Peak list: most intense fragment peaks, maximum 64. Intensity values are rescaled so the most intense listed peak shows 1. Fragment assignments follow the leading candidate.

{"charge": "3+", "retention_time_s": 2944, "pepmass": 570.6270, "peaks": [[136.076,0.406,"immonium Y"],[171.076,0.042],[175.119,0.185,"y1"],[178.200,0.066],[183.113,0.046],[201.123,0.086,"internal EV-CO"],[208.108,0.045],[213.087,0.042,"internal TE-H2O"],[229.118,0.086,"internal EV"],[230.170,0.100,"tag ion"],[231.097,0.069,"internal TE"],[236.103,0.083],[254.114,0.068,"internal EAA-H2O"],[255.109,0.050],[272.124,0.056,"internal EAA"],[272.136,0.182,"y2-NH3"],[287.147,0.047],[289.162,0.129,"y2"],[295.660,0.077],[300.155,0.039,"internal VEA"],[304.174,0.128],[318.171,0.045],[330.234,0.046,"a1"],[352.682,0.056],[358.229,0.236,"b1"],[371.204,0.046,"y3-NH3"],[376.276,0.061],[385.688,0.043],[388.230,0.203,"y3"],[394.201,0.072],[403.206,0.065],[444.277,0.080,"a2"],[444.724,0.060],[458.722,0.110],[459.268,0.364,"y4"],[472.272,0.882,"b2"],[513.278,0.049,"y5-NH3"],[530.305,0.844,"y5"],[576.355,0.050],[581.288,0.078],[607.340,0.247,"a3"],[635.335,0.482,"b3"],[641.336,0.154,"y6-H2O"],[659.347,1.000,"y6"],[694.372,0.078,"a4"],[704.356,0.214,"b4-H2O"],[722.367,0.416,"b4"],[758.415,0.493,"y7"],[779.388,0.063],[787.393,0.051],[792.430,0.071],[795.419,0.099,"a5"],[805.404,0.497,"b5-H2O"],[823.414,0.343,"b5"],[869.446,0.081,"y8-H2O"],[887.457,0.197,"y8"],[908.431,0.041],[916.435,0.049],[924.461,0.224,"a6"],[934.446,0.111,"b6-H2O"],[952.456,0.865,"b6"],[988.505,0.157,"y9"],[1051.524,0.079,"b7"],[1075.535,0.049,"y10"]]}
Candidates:
1. (tmt)-QNYSTEVEAAVNR	0.99
Molecular formula: C69[13C]4H117N20[15N]O26 | Theoretical neutral mass: 1708.8583 Da | Precursor mass error: +0.5 ppm | Bonds covered: 12 of 12 | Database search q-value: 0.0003 | Residues the ladder does not order: none

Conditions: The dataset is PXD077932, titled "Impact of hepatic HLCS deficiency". This one is from Mus musculus. Experimental condition: run type: fraction series; material: liver; genotype: Hlcs floxed; time: 24 h fasted; tmt mix: eGFP-injected control and iCre-injected Hlcs liver knockout; fraction: 9. Digestion: trypsin. The peptide ions were fragmented by HCD; the mass spectrometer was Orbitrap Fusion Lumos.